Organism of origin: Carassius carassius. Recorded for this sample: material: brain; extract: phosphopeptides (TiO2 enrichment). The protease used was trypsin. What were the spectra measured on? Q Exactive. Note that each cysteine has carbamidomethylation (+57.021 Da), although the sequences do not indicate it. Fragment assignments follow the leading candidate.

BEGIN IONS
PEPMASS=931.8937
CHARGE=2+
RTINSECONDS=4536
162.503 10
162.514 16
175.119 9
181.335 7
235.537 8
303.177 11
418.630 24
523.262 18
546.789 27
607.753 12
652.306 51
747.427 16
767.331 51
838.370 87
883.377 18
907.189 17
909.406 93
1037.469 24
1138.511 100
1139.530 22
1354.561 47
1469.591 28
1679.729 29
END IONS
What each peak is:
y1 +R: 175.119
y2 +Q: 303.177
y4 +GY: 523.262
y5 +E: 652.306
y6 +D: 767.331
y7 +A: 838.370
y8 +A: 909.406
y9 +Q: 1037.469
y10 +T: 1138.511
Putative peptide: LS[+79.9663]IDSETQAADEGYQR
Estimated confidence: moderate
Runners-up: LSIDS[+79.9663]ETQAADEGYQR (very weak)
The site of the modification is ambiguous.
Protein match: GTP-binding protein REM 2-like (LOC113044968, A0A6P6JNE2)